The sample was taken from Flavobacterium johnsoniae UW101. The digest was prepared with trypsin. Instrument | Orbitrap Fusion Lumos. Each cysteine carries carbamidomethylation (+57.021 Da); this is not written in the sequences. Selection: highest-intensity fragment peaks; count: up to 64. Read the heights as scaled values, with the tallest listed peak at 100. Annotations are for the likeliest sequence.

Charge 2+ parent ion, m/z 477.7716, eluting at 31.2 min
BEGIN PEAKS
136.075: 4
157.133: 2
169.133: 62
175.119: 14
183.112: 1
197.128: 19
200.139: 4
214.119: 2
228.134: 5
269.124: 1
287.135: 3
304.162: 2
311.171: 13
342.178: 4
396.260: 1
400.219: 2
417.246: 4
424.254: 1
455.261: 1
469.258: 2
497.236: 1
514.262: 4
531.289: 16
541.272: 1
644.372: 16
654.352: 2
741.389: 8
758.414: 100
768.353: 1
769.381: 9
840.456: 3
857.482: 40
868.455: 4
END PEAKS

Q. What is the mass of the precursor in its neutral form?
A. A neutral mass of 953.529 Da follows from (m/z − 1.00728) × 2.

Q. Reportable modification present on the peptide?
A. None.

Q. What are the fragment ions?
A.
169.133 → a2
175.119 → y1
197.128 → b2
200.139 → int. NI-CO
214.119 → int. VN
228.134 → int. NI
287.135 → y2-NH3
304.162 → y2
311.171 → b3
342.178 → int. NIN
396.260 → a4
400.219 → y3-NH3
417.246 → y3
424.254 → b4
455.261 → int. NINI
469.258 → parent-NH3²⁺
514.262 → y4-NH3
531.289 → y4
644.372 → y5
741.389 → y6-NH3
758.414 → y6
840.456 → y7-NH3
857.482 → y7

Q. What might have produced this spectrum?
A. PVNINIER
Match confidence: 99%